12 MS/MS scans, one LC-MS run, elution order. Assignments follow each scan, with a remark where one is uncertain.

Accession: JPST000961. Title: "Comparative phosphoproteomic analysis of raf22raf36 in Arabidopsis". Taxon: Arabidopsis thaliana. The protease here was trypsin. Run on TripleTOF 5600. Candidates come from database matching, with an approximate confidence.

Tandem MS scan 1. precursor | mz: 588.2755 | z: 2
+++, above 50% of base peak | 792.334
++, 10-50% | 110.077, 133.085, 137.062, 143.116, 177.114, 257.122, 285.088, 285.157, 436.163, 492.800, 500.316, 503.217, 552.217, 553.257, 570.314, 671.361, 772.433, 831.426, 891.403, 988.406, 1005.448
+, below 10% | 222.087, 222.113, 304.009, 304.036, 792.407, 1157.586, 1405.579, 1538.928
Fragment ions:
257.122 y2 +TH
792.334 y6
891.403 y7 +V
1005.448 y8 +N
285.157 b3 +GLN
143.116 a2
Top candidate: GLNVWDSFTH (0.99)
Mass error: -3.6 ppm
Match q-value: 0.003

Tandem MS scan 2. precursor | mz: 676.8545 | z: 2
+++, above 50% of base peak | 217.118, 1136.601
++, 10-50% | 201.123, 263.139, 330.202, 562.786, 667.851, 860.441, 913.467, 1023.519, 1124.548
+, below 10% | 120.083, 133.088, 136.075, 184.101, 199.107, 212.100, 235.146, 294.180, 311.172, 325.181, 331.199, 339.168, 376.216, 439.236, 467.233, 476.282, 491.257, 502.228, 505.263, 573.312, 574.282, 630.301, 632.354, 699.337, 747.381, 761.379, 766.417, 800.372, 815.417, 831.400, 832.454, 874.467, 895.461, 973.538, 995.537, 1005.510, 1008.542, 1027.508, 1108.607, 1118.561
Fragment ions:
217.118 y2 +PT
330.202 y3 +L
263.139 b2 +YV
376.216 b3 +I
505.263 b4 +E
747.381 b7 +QGG
860.441 b8 +L
1023.519 b9 +Y
1136.601 b10 +L
199.107 y2-H2O
1005.510 b9-H2O
235.146 a2
832.454 a8
1108.607 a10
667.851 p-H2O++
136.075 Y immonium
Top candidate: YVIEQGGLYLPT (0.90)
Mass error: -5.9 ppm
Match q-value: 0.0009

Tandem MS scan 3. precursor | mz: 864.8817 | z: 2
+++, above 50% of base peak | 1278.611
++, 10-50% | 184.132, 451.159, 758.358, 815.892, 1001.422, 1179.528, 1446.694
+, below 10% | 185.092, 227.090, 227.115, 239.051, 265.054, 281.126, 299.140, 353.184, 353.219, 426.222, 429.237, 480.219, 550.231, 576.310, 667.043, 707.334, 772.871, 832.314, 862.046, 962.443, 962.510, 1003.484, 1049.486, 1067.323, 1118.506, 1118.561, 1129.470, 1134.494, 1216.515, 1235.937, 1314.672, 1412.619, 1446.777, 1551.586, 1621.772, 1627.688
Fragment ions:
451.159 y4
550.231 y5 +V
1001.422 y9
1129.470 y11 +GA
1216.515 y12 +S
1412.619 y14 +PV
1179.528 b13
1278.611 b14 +V
1446.694 b16 +PA
185.092 y2-H3PO4
265.054 y2-H2O
353.184 y4-H3PO4
1118.506 y12-H3PO4
299.140 b4-H2O
758.358 b17-H3PO4++
815.892 p-H3PO4++
480.219 DHQV internal
Top candidate: AASSPVSGAADHQVPAS[+79.9663]P (0.90)
Mass error: -1.6 ppm
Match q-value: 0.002

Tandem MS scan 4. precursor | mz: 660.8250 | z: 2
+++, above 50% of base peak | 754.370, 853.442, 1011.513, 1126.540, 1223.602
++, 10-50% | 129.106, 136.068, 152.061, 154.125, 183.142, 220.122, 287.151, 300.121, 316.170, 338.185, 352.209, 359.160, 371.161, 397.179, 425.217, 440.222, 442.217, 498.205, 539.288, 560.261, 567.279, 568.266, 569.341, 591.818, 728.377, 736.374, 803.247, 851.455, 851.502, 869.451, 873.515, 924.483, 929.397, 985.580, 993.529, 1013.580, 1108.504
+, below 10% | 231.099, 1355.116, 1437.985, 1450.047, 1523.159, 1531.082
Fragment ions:
338.185 y2 +YR
425.217 y3 +S
754.370 y6 +TLD
853.442 y7 +V
924.483 y8 +A
1011.513 y9 +S
1126.540 y10 +D
1223.602 y11 +P
397.179 b4
567.279 b6 +AV
736.374 y6-H2O
539.288 a6
300.121 PDS internal
371.161 PDSA internal
Top candidate: PPDSAVTLDSYR (0.99)
Mass error: -0.2 ppm
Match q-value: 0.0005

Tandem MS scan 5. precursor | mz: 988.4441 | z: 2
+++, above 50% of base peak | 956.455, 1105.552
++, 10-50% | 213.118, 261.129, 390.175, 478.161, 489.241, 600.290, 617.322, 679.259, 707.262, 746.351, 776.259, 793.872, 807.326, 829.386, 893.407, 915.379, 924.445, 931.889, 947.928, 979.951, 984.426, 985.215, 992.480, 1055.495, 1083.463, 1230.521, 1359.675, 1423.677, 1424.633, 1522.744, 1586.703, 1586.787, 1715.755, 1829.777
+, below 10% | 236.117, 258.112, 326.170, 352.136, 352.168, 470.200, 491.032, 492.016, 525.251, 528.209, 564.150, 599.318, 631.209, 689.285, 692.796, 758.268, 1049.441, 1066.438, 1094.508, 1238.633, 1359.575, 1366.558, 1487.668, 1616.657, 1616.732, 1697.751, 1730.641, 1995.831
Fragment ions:
617.322 y5
893.407 y7 +M[+15.9949]E
992.480 y8 +V
1105.552 y9 +L
931.889 y15++
984.426 b8
1083.463 b9 +V
1230.521 b10 +M[+15.9949]
1359.575 b11 +E
1616.657 b13 +QE
1829.777 b15 +NV
599.318 y5-H2O
600.290 y5-NH3
1066.438 b9-NH3
1055.495 a9
489.241 LVM[+15.9949]E internal
Top candidate: LMEYGNM[+31.9898]LVM[+15.9949]EQENVK (0.65) / LM[+31.9898]EYGNMLVM[+15.9949]EQENVK (0.20)
The doubt is over which residue is modified.

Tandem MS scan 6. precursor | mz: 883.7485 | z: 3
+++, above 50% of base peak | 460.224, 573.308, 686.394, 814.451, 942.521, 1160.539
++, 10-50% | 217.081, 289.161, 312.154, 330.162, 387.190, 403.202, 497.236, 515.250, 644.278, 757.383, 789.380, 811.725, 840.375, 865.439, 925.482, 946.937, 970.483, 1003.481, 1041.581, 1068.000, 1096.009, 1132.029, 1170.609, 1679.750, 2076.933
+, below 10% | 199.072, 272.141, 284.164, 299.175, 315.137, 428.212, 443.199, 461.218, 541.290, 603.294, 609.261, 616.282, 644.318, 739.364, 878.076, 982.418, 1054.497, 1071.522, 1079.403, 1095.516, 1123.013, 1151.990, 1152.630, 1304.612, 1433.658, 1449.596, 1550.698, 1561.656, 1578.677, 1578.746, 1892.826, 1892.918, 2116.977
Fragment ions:
289.161 y2 +NR
403.202 y3 +N
460.224 y4 +G
573.308 y5 +L
686.394 y6 +L
814.451 y7 +Q
942.521 y8 +Q
1041.581 y9 +V
1170.609 y10 +E
1578.677 y11 +C[+305.0682]
1679.750 y12 +T
840.375 y12++
1892.826 y14 +NV
946.937 y14++
1003.481 y15++ +I
1068.000 y16++ +E
1132.029 y17++ +Q
1160.539 y18++ +G
811.725 y19+++ +L
217.081 b2 +DT
330.162 b3 +L
387.190 b4 +G
515.250 b5 +Q
644.278 b6 +E
757.383 b7 +I
970.483 b9 +NV
1071.522 b10 +T
2076.933 b16
272.141 y2-NH3
443.199 y4-NH3
925.482 y8-NH3
1152.630 y10-H2O
1561.656 y11-NH3
2116.977 y16-H2O
1123.013 y17-H2O++
199.072 b2-H2O
312.154 b3-H2O
497.236 b5-H2O
739.364 b7-H2O
1054.497 b10-NH3
878.076 p-NH3+++
428.212 LGQE internal
Top candidate: DTLGQEINVTC[+305.0682]EVQQLLGNNR (0.90)
Mass error: +2.5 ppm
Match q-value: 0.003
Species: Arabidopsis thaliana

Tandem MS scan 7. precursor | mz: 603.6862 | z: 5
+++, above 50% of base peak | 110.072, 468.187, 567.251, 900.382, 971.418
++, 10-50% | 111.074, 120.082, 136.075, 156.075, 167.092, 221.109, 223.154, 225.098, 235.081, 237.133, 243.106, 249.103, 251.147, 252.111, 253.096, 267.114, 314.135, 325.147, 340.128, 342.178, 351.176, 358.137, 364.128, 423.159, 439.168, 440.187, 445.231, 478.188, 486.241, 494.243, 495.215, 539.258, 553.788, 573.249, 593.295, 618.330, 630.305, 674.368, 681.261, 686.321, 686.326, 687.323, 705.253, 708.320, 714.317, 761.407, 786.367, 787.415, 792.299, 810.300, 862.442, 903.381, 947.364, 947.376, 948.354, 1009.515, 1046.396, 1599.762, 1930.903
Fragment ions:
156.075 y1 +H
243.106 y2 +S
358.137 y3 +D
681.261 y6 +GEH
810.300 y7 +E
947.364 y8 +H
573.249 y10++ +VV
1599.762 y14
1930.903 y17 +GHH
468.187 b4
567.251 b5 +V
714.317 b6 +F
900.382 b8 +AD
971.418 b9 +A
708.320 b13++
225.098 y2-H2O
340.128 y3-H2O
792.299 y7-H2O
440.187 a4
539.258 a5
686.326 a6
237.133 HV internal
342.178 QNV internal
351.176 NHV internal
445.231 IGHH internal
110.072 H immonium
120.082 F immonium
111.074 H immonium M+1
Top candidate: SENHVFADAIGHHIQNVVVHEGEHDSH (0.99)
Mass error: +4.3 ppm
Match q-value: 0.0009
Species: Arabidopsis thaliana

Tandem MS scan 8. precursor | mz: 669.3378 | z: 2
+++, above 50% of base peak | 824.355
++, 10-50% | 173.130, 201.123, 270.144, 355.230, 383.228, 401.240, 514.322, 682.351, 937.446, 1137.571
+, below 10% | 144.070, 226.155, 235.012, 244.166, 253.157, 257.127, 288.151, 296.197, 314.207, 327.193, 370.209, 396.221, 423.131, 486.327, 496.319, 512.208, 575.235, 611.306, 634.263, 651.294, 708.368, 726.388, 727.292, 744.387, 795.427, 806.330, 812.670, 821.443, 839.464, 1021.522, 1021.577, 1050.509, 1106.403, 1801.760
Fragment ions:
244.166 y2 +PK
512.208 y4 +TS[+79.9663]
727.292 y6 +SQ
824.355 y7 +P
937.446 y8 +L
1050.509 y9 +L
1137.571 y10 +S
201.123 b2 +SL
288.151 b3 +S
401.240 b4 +L
514.322 b5 +L
226.155 y2-H2O
726.388 y7-H3PO4
806.330 y7-H2O
839.464 y8-H3PO4
270.144 b3-H2O
383.228 b4-H2O
496.319 b5-H2O
173.130 a2
486.327 a5
296.197 LSL-H2O internal
314.207 LSL internal
Top candidate: SLSLLPSQTS[+79.9663]PK (0.85) / SLSLLPSQT[+79.9663]SPK (0.10)
The doubt is over which residue is modified.
Mass error: -2.2 ppm

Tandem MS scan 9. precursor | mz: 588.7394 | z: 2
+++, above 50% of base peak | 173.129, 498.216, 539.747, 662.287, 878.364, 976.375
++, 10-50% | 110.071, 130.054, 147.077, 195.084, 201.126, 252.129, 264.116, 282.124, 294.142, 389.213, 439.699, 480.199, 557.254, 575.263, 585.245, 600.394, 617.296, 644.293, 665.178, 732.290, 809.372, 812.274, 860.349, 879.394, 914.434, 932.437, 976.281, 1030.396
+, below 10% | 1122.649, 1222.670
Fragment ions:
147.077 y1 +Q
294.142 y2 +F
575.263 y5 +GHS
662.287 y6 +S
809.372 y7 +F
976.375 y8 +S[+79.9663]
201.126 b2 +SL
1030.396 b9
557.254 y5-H2O
644.293 y6-H2O
878.364 y8-H3PO4
439.699 y8-H3PO4++
932.437 b9-H3PO4
173.129 a2
539.747 p-H3PO4++
282.124 SGH internal
110.071 H immonium
Top candidate: SLS[+79.9663]FSGHSFQ (0.95)
Mass error: -0.5 ppm
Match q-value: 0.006

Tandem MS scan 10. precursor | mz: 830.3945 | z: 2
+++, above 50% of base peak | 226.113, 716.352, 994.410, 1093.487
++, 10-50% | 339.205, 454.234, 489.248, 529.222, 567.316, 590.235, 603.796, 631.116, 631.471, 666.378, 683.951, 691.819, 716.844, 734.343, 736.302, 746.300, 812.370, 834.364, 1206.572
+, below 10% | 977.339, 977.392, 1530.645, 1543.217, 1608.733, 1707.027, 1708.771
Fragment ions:
834.364 y8
994.410 y9 +C[+57.0215]
1093.487 y10 +V
1206.572 y11 +I
603.796 y11++
716.352 y13++ +PQ
454.234 b4
567.316 b5 +I
666.378 b6 +V
746.300 y7-NH3
977.392 y9-NH3
339.205 LPQ internal
Top candidate: DLPQIVC[+57.0215]ANC[+57.0215]N[+0.9840]GLGK (0.75) / DLPQIVC[+57.0215]AN[+0.9840]C[+57.0215]NGLGK (0.10)
The doubt is over which residue is modified.

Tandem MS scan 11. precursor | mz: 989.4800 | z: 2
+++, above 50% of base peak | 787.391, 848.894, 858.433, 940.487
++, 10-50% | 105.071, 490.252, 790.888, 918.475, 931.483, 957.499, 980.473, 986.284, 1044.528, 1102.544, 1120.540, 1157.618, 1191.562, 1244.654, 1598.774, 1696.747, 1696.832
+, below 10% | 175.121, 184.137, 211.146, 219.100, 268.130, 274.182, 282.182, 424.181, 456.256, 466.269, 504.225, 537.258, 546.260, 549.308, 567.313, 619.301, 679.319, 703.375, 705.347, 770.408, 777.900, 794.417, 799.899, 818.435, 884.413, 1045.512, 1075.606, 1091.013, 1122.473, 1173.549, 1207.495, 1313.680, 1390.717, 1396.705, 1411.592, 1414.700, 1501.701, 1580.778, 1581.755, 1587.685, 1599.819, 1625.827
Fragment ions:
175.121 y1 +R
274.182 y2 +V
490.252 y4 +SE
619.301 y5 +E
787.391 y7 +PA
858.433 y8 +A
957.499 y9 +V
1044.528 y10 +S
1157.618 y11 +L
1244.654 y12 +S
1696.747 y16
848.894 y16++
884.413 y17++ +A
211.146 b2 +PL
282.182 b3 +A
466.269 b5 +PS
567.313 b6 +T
1120.540 b11
1191.562 b12 +A
1313.680 y13-H3PO4
1414.700 y14-H3PO4
1598.774 y16-H3PO4
799.899 y16-H3PO4++
549.308 b6-H2O
1173.549 b12-H2O
1390.717 b15-H3PO4
940.487 p-H3PO4++
980.473 p-H2O++
Top candidate: PLAPSTS[+79.9663]SLSVAPAESEVR (0.95)
Mass error: -0.1 ppm
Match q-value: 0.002

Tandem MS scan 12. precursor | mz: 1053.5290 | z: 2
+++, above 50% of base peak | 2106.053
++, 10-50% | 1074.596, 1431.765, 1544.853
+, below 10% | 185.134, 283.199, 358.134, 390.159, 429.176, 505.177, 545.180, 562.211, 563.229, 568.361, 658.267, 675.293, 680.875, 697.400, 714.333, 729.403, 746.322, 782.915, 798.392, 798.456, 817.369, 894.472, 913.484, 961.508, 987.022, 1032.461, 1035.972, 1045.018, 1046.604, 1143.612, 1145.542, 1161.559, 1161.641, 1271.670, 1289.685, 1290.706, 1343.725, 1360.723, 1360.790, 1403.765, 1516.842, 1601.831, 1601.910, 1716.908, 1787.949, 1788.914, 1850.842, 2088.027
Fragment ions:
390.159 y4
562.211 y6 +GD
675.293 y7 +L
746.322 y8 +A
817.369 y9 +A
1032.461 y11 +SQ
1145.542 y12 +L
1850.842 y18
568.361 b5
697.400 b6 +E
798.456 b7 +T
961.508 b8 +Y
1074.596 b9 +L
1161.641 b10 +S
1289.685 b11 +Q
1360.723 b12 +A
680.875 b12++
1431.765 b13 +A
1544.853 b14 +L
1716.908 b16 +GD
1787.949 b17 +A
894.472 b17++
987.022 b19++ +NA
545.180 y6-NH3
658.267 y7-NH3
1143.612 b10-H2O
1271.670 b11-H2O
1046.604 a9
1403.765 a13
1516.842 a14
1045.018 p-NH3++
2106.053 p
358.134 GDAN internal
Top candidate: RVQLAETYLSQAALGDANAD (0.99)
Mass error: +2.2 ppm
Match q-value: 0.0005